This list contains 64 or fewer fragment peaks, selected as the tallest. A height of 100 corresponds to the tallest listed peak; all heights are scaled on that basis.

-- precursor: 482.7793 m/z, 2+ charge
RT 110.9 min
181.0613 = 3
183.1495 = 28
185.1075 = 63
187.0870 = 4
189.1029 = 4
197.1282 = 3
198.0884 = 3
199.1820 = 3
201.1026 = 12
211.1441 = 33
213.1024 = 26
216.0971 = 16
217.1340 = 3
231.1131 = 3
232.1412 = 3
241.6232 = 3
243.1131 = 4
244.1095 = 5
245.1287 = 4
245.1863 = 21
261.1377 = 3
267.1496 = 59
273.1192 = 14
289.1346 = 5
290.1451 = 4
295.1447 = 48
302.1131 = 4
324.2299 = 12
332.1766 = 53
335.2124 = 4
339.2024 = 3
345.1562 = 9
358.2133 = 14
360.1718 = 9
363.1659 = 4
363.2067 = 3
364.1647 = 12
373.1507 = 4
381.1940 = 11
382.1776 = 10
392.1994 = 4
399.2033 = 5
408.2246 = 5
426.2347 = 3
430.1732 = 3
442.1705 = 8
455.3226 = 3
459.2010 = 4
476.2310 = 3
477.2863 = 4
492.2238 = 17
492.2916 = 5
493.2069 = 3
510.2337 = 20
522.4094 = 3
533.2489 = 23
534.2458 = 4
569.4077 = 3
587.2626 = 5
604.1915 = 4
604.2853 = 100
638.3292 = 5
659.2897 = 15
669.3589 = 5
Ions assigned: y2 245.1863, a2 267.1496, b2 295.1447, internal-PLL 324.2299, internal-QPL 339.2024, internal-FSQ-H2O 345.1562, internal-FSQ 363.1659, b3-H2O 364.1647, b3 382.1776, internal-SQPL 426.2347, y4 455.3226, b4-H2O 492.2238, b4-NH3 493.2069, b4 510.2337
Hits:
  FFSQPLLL (0.90)
Modifications: none; Theoretical neutral mass: 963.5430 Da; Share of listed intensity explained: 29%; Cleavages seen: 4 of 7; Measured neutral mass: 963.544 Da; Specificity: one end was not made by the enzyme

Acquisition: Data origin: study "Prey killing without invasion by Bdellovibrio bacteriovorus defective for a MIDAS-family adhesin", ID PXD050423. Experimental condition: organism: Escherichia coli prey with Bdellovibrio bacteriovorus predator; strain: B. bacteriovorus HD100 Δbd0875 on E. coli S17-1; material: empty bdelloplasts enriched by Percoll gradient; genotype: predator deletion of bd0875 (MIDAS adhesin). Proteins were subjected to digestion with trypsin. Which instrument and fragmentation? Q Exactive and HCD.